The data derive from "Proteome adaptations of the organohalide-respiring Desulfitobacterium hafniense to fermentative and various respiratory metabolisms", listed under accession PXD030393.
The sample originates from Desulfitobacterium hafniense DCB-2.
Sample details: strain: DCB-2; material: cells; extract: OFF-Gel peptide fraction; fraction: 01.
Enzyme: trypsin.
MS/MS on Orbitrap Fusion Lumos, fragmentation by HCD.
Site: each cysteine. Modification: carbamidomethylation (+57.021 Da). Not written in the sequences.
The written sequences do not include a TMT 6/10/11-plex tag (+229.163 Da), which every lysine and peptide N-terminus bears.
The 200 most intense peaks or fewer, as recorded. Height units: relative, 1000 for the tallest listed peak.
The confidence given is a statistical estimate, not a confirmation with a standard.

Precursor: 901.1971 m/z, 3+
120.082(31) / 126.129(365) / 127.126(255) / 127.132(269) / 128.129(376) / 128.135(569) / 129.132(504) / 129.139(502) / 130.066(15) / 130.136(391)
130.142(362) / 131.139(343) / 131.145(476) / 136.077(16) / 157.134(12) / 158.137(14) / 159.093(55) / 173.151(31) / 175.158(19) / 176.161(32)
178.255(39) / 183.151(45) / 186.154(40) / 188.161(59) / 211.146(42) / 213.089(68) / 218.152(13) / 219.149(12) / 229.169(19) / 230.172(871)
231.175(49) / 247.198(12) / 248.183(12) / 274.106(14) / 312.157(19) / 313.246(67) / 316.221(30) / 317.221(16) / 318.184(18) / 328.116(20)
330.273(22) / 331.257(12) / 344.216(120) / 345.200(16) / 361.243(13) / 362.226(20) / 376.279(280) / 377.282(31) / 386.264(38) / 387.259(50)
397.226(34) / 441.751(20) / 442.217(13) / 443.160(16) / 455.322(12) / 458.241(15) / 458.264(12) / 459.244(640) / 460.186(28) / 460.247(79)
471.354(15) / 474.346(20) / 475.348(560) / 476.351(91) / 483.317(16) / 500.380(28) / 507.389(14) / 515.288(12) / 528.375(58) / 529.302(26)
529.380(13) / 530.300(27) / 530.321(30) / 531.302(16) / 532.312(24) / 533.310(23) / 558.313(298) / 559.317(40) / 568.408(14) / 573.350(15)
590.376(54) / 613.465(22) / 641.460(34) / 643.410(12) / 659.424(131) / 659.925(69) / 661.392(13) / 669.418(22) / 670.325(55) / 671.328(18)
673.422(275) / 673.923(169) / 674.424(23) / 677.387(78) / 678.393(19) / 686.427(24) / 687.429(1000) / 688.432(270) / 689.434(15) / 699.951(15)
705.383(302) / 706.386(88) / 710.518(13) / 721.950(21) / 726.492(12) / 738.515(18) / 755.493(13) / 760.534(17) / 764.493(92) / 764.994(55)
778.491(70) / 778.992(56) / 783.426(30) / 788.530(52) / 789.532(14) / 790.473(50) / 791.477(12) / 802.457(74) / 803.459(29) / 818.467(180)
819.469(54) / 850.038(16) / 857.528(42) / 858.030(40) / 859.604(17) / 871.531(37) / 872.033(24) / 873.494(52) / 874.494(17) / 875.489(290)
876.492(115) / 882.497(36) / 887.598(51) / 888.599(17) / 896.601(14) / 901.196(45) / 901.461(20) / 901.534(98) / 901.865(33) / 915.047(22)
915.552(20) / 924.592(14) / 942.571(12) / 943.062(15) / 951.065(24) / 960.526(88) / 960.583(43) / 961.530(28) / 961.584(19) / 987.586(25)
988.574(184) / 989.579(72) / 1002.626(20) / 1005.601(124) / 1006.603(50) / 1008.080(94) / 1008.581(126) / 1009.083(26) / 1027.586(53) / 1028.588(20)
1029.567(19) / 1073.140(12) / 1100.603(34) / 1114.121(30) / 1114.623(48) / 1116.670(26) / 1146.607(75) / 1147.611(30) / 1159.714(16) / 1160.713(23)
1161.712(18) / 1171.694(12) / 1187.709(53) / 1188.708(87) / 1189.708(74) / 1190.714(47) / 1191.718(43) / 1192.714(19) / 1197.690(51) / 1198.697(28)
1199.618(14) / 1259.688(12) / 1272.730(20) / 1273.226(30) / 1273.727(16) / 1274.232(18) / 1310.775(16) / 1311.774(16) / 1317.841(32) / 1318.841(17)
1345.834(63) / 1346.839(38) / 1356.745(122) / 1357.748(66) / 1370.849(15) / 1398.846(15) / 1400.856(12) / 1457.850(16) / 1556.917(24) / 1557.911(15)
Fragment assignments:
y1 +K	376.279
y2 +V	475.348
y3 +D	590.376
y4 +P	687.429
y5 +D	802.457
y6 +A	873.494
y7 +S	960.526
y8 +W	1146.607
y9 +L	1259.688
y10 +P	1356.745
b1 +N	344.216
b2 +D	459.244
b3 +V	558.313
b4 +F	705.383
b5 +L	818.467
b6 +G	875.489
b7 +L	988.574
b8 +K	1345.834
b8 2+	673.422
b9 2+ +P	721.950
b10 2+ +L	778.491
b11 2+ +W	871.531
b12 2+ +S	915.047
b14 2+ +AD	1008.080
b16 2+ +PD	1114.121
y3-NH3	573.350
y4-H2O	669.418
b2-NH3	442.217
a1	316.221
a3	530.321
a4	677.387
a5	790.473
a7	960.583
a8	1317.841
parent 3+	901.196
internal PL-CO	183.151
internal PL	211.146
internal DP	213.089
internal SAD	274.106
internal PDV	312.157
internal FLG	318.184
internal DPD	328.116
internal PLW	397.226
internal KP	455.322
internal LWSA	458.241
internal WSAD	460.186
internal LK	471.354
internal GLK	528.375
internal LKP	568.408
internal LGLK	641.460
internal PLWSAD	670.325
immonium F	120.082
immonium W	159.093
tag ion	230.172
reporter	126.129
reporter	127.126
reporter	127.132
reporter	128.129
reporter	128.135
reporter	129.132
reporter	129.139
reporter	130.136
reporter	130.142
reporter	131.139
reporter	131.145
tag ion isotope	231.175
y1 isotope	377.282
b2 isotope	460.247
y2 isotope	476.351
internal GLK isotope	529.380
b3 isotope	559.317
internal PLWSAD isotope	671.328
b8 2+ isotope	673.923
b8 2+ 2nd isotope	674.424
a4 isotope	678.393
y4 isotope	688.432
y4 2nd isotope	689.434
b4 isotope	706.386
b10 2+ isotope	778.992
a5 isotope	791.477
y5 isotope	803.459
b5 isotope	819.469
b11 2+ isotope	872.033
y6 isotope	874.494
b6 isotope	876.492
parent 3+ isotope	901.534
parent 3+ 2nd isotope	901.865
b12 2+ isotope	915.552
y7 isotope	961.530
a7 isotope	961.584
b7 isotope	989.579
b14 2+ isotope	1008.581
b14 2+ 2nd isotope	1009.083
b16 2+ isotope	1114.623
y8 isotope	1147.611
a8 isotope	1318.841
b8 isotope	1346.839
y10 isotope	1357.748
First choice: NDVFLGLKPLWSADPDVK (0.99)
Modified residues: only the fixed ones
Molecular formula: C118[13C]12H204N25[15N]3O33
Monoisotopic mass: 2700.5459 Da
Intensity explained: 82%
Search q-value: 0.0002
From protein: DUF1330 domain-containing protein (Dhaf_0517, B8FUT8)
Protein positions: 74-91
Protein's organism: Desulfitobacterium hafniense
Stretches of unproven order: none